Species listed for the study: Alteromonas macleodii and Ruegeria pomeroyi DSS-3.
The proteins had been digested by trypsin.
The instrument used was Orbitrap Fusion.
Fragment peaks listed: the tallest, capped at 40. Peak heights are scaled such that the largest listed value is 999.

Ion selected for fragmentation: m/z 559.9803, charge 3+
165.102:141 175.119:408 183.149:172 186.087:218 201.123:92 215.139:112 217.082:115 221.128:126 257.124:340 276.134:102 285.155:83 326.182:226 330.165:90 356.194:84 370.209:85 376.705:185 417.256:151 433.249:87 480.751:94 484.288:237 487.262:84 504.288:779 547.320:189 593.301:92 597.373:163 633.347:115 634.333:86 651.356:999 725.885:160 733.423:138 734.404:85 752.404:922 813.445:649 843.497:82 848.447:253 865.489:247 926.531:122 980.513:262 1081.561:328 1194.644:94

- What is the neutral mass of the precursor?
  Neutral mass = 3 × (m/z − 1.00728) = 1676.919 Da.

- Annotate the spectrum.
  - y1 +R, 175.119
- y3 +NK, 417.256
- y4 +S, 504.288
- y5 +F, 651.356
- y5++, 326.182
- y6 +T, 752.404
- y6++, 376.705
- y7 +L, 865.489
- y7++, 433.249
- y8 +D, 980.513
- y9 +T, 1081.561
- y10 +L, 1194.644
- y11++ +A, 633.347
- y13++ +GQ, 725.885
- b5, 484.288
- b6 +L, 597.373
- b8 +TD, 813.445
- b9 +L, 926.531
- y4-NH3, 487.262
- y5-NH3, 634.333
- int GQ, 186.087
- int LT, 215.139
- int TD, 217.082
- int GQA, 257.124
- int VGQ, 285.155
- int LTD, 330.165
- int VGQA, 356.194
- int GQAL, 370.209

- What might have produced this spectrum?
  KVGQALTDLTFSNKR
How sure: near certain

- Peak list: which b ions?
  b5, b6, b8 and b9.

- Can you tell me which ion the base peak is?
  That's y5 at m/z 651.356, in other words the last 5 residues (FSNKR), charge 1+.

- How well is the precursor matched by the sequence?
  The expected m/z is 559.9809, making the error -1.1 ppm.